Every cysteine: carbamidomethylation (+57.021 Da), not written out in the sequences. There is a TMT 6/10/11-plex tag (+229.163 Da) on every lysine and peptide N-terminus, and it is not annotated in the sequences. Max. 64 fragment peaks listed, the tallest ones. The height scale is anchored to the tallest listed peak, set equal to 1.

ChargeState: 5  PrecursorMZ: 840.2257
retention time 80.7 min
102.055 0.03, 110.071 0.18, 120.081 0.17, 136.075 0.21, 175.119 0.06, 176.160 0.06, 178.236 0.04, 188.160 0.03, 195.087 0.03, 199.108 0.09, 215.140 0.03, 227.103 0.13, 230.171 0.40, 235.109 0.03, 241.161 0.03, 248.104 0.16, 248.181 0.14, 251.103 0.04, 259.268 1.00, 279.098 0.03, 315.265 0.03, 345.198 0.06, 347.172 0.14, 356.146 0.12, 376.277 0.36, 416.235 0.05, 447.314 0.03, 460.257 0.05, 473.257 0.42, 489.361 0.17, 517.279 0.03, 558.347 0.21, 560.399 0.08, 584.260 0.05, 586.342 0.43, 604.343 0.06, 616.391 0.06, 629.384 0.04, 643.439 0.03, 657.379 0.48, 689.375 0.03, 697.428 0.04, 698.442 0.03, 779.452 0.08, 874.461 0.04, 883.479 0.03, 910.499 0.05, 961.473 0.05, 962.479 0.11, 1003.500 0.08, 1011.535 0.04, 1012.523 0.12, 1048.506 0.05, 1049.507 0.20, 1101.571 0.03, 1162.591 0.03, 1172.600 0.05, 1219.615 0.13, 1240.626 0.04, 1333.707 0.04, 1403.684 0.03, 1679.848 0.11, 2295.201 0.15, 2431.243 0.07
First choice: DAGIAPEEIDYINAHGTSTYYNDKYETM(+15.99)AIK, 90%
Modifications: oxidation on M28
Molecular formula: C178[13C]12H289N40[15N]3O61S
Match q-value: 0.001
Source protein: 3-oxoacyl-[acyl-carrier-protein] synthase 2 (fabF, O34340)
Residues: 289-319
Order not shown by the fragments: P6-E7, I9-D10, I12-M28
Matched peaks:
ion	m/z
Imm-E	102.055
Imm-H	110.071
Imm-Y	136.075
intact tag	230.171
b1	345.198
int PEE	356.146
y1	376.277
b2	416.235
y6-H2O++	460.257
b3	473.257
y2	489.361
a4	558.347
y3	560.399
int PEEID	584.260
b4	586.342
a5	629.384
y4-CH4SO	643.439
b5	657.379
b7	883.479
b8	1012.523
b10	1240.626
b11	1403.684
y16-CH4SO	2295.201

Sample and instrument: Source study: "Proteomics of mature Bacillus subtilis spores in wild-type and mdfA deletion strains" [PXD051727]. Sample species: Bacillus subtilis PY79. The peptides result from digestion with trypsin. The data come from Orbitrap Fusion.